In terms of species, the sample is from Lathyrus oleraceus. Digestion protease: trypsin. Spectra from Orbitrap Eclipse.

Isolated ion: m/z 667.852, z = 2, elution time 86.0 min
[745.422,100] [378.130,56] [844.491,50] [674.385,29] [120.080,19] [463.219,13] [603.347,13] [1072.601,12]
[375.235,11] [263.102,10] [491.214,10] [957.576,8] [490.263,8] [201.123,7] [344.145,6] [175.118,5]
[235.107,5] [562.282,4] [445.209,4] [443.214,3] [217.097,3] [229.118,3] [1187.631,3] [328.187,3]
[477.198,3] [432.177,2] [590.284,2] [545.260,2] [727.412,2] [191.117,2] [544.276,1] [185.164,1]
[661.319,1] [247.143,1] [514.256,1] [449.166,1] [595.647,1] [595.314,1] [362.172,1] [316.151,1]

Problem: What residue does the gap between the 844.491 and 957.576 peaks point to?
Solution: Between the peaks lies a gap of 113.085, matching leucine or isoleucine (L/I), for which the residue mass is 113.084.

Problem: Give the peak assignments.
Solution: 175.118: y(1)+; 375.235: y(3)+; 490.263: y(4)+; 603.347: y(5)+; 674.385: y(6)+; 745.422: y(7)+; 844.491: y(8)+; 957.576: y(9)+; 1072.601: y(10)+; 1187.631: y(11)+; 263.102: b(2)+; 378.130: b(3)+; 491.214: b(4)+; 590.284: b(5)+; 661.319: b(6)+; 727.412: y(7)-H2O+; 235.107: a(2)+; 463.219: a(4)+; 201.123: int. TV; 229.118: int. DL; 316.151: int. DTV; 328.187: int. DLV; 344.145: int. DDL; 443.214: int. DDLV; 120.080: F immonium

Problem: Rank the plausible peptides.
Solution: FDDLVAAIDTVR
Confidence: 99%

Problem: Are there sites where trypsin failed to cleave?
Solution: Count: 0.

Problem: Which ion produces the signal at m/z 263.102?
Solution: m/z 263.102 is assigned as b(2)+, that is, the first 2 residues (FD), charge 1+.